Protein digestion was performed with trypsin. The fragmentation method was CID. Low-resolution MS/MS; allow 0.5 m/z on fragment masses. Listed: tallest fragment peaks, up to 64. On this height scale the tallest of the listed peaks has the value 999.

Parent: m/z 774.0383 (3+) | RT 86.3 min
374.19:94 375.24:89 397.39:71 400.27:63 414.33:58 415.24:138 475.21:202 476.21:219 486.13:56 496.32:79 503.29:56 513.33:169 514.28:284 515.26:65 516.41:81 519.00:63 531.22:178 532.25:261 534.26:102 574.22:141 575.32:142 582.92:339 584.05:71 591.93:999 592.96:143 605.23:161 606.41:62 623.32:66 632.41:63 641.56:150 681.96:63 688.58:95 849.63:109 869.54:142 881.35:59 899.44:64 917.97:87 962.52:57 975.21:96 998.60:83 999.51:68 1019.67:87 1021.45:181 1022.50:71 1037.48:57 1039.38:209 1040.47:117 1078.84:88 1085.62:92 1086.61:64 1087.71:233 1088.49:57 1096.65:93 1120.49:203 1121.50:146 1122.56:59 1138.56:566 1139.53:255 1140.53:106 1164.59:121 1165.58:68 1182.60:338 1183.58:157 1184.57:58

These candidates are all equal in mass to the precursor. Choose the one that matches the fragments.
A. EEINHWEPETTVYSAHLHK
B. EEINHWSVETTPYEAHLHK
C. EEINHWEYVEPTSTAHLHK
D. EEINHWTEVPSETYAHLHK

The answer is EEINHWTEVPSETYAHLHK, option D.

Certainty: almost certain
Ions assigned:
397.39,y3
486.13,b4
516.41,y4-H2O
534.26,y4
582.92,y10-H2O++
591.93,y10++
605.23,y5 or b5-H2O
623.32,b5
632.41,y11-H2O++
641.56,y11++
849.63,y14++ or b14-H2O++
869.54,y7
917.97,y15++
962.52,b16++
975.21,y16++
998.60,y8
1021.45,b8-H2O
1039.38,b8
1040.47,b8 13C
1085.62,y9
1086.61,y9 13C
1087.71,b18++
1120.49,b9-H2O
1121.50,b9-H2O 13C
1138.56,b9
1139.53,b9 13C
1182.60,y10
1183.58,y10 13C